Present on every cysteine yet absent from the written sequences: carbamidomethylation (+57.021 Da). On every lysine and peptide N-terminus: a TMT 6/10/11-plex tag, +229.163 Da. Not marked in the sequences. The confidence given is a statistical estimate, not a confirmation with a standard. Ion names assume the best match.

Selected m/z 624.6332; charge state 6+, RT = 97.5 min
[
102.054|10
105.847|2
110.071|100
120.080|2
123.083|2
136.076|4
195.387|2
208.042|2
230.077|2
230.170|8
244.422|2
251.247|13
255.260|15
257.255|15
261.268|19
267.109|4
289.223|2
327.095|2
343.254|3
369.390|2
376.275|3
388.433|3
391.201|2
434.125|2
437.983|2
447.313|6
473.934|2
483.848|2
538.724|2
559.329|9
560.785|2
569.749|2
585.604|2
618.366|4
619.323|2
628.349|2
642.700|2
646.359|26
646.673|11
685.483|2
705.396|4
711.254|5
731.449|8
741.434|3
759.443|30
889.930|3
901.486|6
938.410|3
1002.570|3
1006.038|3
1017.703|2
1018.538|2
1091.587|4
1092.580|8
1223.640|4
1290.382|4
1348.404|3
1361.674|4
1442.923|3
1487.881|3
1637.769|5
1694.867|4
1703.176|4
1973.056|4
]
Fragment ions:
* 376.275 = y1 +K
* 447.313 = y2 +A
* 705.396 = y4 +EE
* 343.254 = b1 +L
* 559.329 = b3 +SE
* 646.359 = b4 +S
* 759.443 = b5 +L
* 901.486 = y6-17
* 628.349 = b4-18
* 741.434 = b5-18
* 618.366 = a4
* 731.449 = a5
* 230.077 = int ND
* 267.109 = int HE
* 102.054 = immonium E
* 110.071 = immonium H
* 120.080 = immonium F
* 136.076 = immonium Y
* 230.170 = whole tag
Candidates:
#1 LSESLHEEEGEHNNDYDHEAFLGREEAK (0.90)
Calculated monoisotopic mass: 3741.7549 Da | Protein: Reticulocalbin-3 (MGAL_10B092212B, A0A8B6GTW9) | Species: Mytilus galloprovincialis | Precursor neutral mass: 3741.756 Da

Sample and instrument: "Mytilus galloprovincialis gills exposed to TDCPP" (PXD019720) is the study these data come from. The sample was prepared from Mytilus galloprovincialis. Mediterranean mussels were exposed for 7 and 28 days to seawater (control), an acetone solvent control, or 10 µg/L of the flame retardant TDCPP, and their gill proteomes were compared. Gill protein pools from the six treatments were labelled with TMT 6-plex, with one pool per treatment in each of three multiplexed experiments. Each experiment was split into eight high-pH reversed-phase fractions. Sample conditions: run type: fraction series; material: gills; mixed conditions: control, solvent control (acetone) and TDCPP 10 µg/L at 7 and 28 days; extract: high pH reversed-phase peptide fraction; fraction: fraction 4. Digestion was done with trypsin. Spectra from LTQ Orbitrap Elite.